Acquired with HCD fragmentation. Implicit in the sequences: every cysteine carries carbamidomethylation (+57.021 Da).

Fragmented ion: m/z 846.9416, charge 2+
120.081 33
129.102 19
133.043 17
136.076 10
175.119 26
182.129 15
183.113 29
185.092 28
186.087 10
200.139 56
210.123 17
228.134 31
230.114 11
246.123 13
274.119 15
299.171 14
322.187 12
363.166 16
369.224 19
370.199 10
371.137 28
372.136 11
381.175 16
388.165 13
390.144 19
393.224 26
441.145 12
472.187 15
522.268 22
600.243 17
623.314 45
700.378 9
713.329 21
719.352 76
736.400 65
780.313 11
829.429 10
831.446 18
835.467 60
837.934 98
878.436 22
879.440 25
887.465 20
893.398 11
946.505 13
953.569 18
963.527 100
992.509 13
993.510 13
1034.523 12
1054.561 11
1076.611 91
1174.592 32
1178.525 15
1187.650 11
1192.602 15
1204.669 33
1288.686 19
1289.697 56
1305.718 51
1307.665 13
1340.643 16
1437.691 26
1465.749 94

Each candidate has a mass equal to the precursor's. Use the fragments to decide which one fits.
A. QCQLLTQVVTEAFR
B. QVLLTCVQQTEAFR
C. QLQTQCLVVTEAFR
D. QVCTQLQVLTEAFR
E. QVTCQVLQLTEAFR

Chosen: D (QVCTQLQVLTEAFR). How many b and y ions match? 5 for A, 8 for B, 5 for C, 14 for D and 11 for E.

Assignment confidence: near certain
Fragment assignments: 175.12 y1, 322.19 y2, 393.22 y3, 522.27 y4, 623.31 y5, 736.40 y6, 835.47 y7, 963.53 y8, 1076.61 y9, 1204.67 y10, 1305.72 y11, 1465.75 y12, 228.13 b2, 388.17 b3, 946.51 y8-NH3, 1187.65 y10-NH3, 1288.69 y11-NH3, 210.12 b2-H2O, 371.14 b3-NH3, 472.19 b4-NH3, 600.24 b5-NH3, 713.33 b6-NH3, 200.14 a2, 837.93 parent-H2O^2, 230.11 internal TQ, 372.14 internal CTQ-H2O, 390.14 internal CTQ, 120.08 imm(F), 133.04 imm(C(cam))